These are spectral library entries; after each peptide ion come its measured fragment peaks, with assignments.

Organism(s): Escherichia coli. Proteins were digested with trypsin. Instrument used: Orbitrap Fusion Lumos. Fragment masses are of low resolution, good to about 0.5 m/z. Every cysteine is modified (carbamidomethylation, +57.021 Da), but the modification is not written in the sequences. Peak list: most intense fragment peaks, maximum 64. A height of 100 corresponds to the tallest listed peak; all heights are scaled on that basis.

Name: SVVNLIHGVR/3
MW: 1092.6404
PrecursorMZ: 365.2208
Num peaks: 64
110.0 31 Imm-H
112.1 5
114.0 16
115.1 4
120.0 5
123.2 7
127.0 4
129.1 11
130.1 8
141.1 4
143.1 10
145.1 4
147.1 8
155.1 5
157.0 6
158.1 5
159.0 100 a2
159.4 5
160.0 7
166.1 6 y3(2+)
169.1 10 b2-H2O
171.1 5
173.1 4
175.1 20 y1
183.1 7
186.1 5
187.1 12 b2
191.1 6
195.0 15
197.1 8
199.2 6
200.1 19
202.1 8
211.1 4
214.1 31
215.1 5
223.1 4
228.1 10
246.2 7
251.1 7
252.0 3
276.1 5
284.1 3
294.2 9
296.1 8
311.3 5
314.2 6
319.1 4
327.2 7
330.2 4
331.2 21 y3
347.2 4
348.0 4
451.2 10 y4-NH3 or b9-H2O(2+)
468.2 35 y4
468.3 26
469.2 9
581.2 17 y5
582.4 7
694.4 12 y6
695.3 4 y6 13C
808.5 6 y7
809.3 4
1056.1 4
Confidence: 99%

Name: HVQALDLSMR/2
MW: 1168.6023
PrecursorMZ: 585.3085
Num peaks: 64
110.1 100
120.1 20
129.1 25
130.1 14
136.1 11
147.1 18
157.1 9 y1-H2O
158.1 8
159.1 18
164.1 18
169.1 8
172.1 18
173.1 9
175.2 36 y1
185.1 10
187.1 9
199.2 59
200.1 14
201.2 8
209.2 88 a2
210.1 9
211.0 8
226.2 10
227.2 36
229.2 8
231.2 8
237.1 40 b2
244.1 11
246.1 8
260.1 8
284.1 22
289.2 9
299.1 8
301.2 24
317.2 20
347.2 23 b3-H2O
369.1 20
383.2 20
397.2 15
400.1 8
410.2 8
411.2 11
428.2 10
439.3 8
506.2 42 y4
507.3 11 y4 13C
525.3 9
543.3 77
544.4 29
568.3 9
642.3 11
734.3 8 y6
739.3 10
805.4 19 y7
828.4 9
915.4 13 y8-H2O
916.4 21
933.5 52 y8
934.4 21 y8 13C
942.5 12
943.4 9
991.5 8
1032.5 26 y9
1033.5 15 y9 13C
Confidence: 99%

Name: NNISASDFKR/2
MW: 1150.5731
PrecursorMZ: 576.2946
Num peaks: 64
110.1 5
115.1 4
120.1 15 Imm-F
129.1 44
130.2 11
136.1 6
147.1 11
167.0 4
173.1 4
175.1 32 y1
183.2 4
184.1 18
185.1 4
195.1 8
200.1 8
201.1 16 a2
209.1 4
211.2 4 b2-H2O
212.1 23 b2-NH3
213.1 4
226.1 6
229.1 55 b2
230.1 6
235.1 4
244.1 5
245.0 4
246.2 5
258.2 4
263.2 5
272.2 6
276.1 5
280.2 6
286.1 6 y2-NH3
297.1 10
303.2 4 y2
308.1 5
315.2 5
325.2 8 b3-NH3
342.2 10 b3
343.1 7
347.2 5
355.0 6
405.8 5
412.1 5 b4-NH3
433.3 7 y3-NH3
450.3 22 y3
451.3 5 y3 13C
559.3 6 a6
565.2 5 y4
573.3 7
574.3 4
645.3 5
652.3 12 y5
653.2 5 y5 13C
723.4 20 y6
724.4 8 y6 13C
792.4 5 y7-H2O
793.4 6 y7-NH3
810.4 100 y7
820.3 4
908.3 5
923.5 19 y8
924.4 7 y8 13C
952.5 5
Confidence: 99%

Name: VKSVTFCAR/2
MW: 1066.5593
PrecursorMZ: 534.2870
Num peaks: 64
110.1 13
112.1 4
120.1 10 Imm-F
129.1 100
130.1 13
136.1 7
147.1 6
149.0 6
157.0 4
158.0 5 y1-NH3
159.2 6
175.1 30 y1
183.1 4
185.1 5
186.1 5
211.2 4 b2-NH3
221.1 13
222.1 9
225.0 8
226.1 8
228.1 8
231.1 5
239.0 7
240.1 5
244.1 6
256.1 7
257.1 5
267.1 4
270.3 5
271.2 6
286.1 9
288.1 6
295.2 5
297.2 4 b3-H2O
304.2 27
305.1 4
315.2 7 b3
318.1 4
343.1 4
370.2 5
389.2 10 y3-NH3
391.5 4
403.3 6
417.2 6
418.2 4
419.2 7
421.1 4
435.2 5
453.1 4
482.2 6
484.6 4
491.2 17
491.7 5
516.1 9
553.2 9 y4
589.2 4
654.3 17 y5
655.3 6 y5 13C
753.3 18 y6
754.3 6 y6 13C
811.3 6
823.2 4
840.4 63 y7
841.4 29 y7 13C
Confidence: 99%